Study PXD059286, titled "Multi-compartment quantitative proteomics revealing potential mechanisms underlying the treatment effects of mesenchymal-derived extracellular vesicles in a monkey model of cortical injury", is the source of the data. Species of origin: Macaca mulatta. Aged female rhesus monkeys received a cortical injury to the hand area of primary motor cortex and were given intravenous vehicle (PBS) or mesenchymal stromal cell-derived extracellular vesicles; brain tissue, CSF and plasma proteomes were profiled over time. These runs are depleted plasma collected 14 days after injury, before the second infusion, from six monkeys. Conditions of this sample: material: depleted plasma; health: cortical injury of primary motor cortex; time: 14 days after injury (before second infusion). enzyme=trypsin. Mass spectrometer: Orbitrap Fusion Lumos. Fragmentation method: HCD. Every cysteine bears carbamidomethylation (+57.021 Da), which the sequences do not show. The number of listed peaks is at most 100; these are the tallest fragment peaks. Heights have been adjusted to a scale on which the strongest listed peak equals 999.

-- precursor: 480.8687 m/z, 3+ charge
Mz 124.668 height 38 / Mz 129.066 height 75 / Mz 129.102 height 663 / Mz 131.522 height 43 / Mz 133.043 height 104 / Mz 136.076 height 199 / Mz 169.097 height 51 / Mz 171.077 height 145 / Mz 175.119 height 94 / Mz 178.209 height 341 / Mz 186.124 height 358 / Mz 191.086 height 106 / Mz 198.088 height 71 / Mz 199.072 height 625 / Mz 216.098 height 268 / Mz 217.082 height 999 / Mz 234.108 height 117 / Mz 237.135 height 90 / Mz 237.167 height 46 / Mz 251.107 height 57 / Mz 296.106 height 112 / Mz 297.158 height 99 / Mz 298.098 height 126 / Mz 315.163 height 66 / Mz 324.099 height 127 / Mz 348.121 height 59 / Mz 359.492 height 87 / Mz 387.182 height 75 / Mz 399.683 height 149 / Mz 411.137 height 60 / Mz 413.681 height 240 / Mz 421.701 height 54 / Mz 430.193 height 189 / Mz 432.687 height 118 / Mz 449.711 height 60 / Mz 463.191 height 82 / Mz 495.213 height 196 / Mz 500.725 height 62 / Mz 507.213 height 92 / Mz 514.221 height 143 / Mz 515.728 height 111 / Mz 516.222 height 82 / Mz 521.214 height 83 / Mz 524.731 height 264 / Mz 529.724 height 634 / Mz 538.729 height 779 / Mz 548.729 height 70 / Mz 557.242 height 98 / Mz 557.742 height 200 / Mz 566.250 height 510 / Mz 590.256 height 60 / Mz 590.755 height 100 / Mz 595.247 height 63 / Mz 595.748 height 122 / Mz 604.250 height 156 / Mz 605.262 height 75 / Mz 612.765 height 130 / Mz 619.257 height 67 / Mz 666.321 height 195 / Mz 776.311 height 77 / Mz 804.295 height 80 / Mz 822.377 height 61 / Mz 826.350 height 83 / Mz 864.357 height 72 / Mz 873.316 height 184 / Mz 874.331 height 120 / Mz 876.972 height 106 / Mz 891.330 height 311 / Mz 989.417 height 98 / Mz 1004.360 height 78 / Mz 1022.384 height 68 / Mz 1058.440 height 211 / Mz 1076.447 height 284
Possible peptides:
#1 GKEDVHCYSMQS (prob. 0.99)
Elemental formula: C58H89N17O22S2
Monoisotopic mass: 1439.5809 Da
Error: +2.3 ppm
Measured neutral mass: 1439.584 Da
Peptide ends: one end was not made by the enzyme
Explained peaks: imm. C(cam) = 133.043, imm. Y = 136.076, b2-17 = 169.097, b2 = 186.124, y2-18 = 216.098, y2-17 = 217.082, y2 = 234.108, VH internal = 237.135, CY-28 internal = 296.106, b3-18 = 297.158, HC internal = 298.098, b3 = 315.163, CY internal = 324.099, y3-17 = 348.121, b7^2 = 413.681, b4 = 430.193, b8^2 = 495.213, b9-18^2 = 529.724, b9^2 = 538.729, b10-18^2 = 595.247, b10^2 = 604.250, b6 = 666.321, b7 = 826.350, b8 = 989.417, b9-18 = 1058.440, b9 = 1076.447